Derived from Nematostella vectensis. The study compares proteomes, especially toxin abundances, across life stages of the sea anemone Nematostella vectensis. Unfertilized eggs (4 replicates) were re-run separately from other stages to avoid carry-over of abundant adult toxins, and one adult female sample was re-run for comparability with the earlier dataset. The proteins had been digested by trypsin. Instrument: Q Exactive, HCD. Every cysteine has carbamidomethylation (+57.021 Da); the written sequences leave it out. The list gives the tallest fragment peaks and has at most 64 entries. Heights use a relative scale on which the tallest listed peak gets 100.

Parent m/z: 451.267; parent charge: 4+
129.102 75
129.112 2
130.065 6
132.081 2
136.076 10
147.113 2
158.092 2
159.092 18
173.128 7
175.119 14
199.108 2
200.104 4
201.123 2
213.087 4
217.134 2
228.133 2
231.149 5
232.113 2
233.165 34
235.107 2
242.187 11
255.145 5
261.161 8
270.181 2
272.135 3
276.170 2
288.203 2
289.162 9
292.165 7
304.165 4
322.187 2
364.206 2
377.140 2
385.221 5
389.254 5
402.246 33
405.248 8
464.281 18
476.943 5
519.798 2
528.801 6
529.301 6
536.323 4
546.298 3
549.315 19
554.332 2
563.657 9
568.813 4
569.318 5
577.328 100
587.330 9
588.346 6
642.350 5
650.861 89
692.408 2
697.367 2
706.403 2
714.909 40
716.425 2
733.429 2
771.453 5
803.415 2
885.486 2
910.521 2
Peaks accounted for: y1+ at 175.119; y5+ at 587.330; y8++ at 464.281; y9++ at 528.801; y10++ at 577.328; y10+++ at 385.221; y11++ at 650.861; y12++ at 714.909; y12+++ at 476.943; y13++ at 771.453; y14+++ at 563.657; b2+ at 261.161; b12++ at 692.408; y1-NH3+ at 158.092; y2-NH3+ at 255.145; y8-NH3+ at 910.521; y9-H2O++ at 519.798; y10-NH3++ at 568.813; y11-NH3++ at 642.350; y12-NH3++ at 706.403; a2+ at 233.165; int LK at 242.187; int KF at 276.170; int FLK at 389.254; int FLKF at 536.323; Imm-R at 129.112; y9++ M+1 at 529.301; y10-NH3++ M+1 at 569.318
Likeliest peptide: IFLKFPEALRPAFPR (confident, 99%)
PTMs: none | Elemental formula: C89H136N22O18 | Calculated mass: 1801.0403 Da | Cleavages seen: 10 of 14 | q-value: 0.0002 | Protein match: AP-3 complex subunit delta (NEMVEDRAFT_v1g114271, A7SDJ0) | Location: 162-176 | Observed mass: 1801.039 Da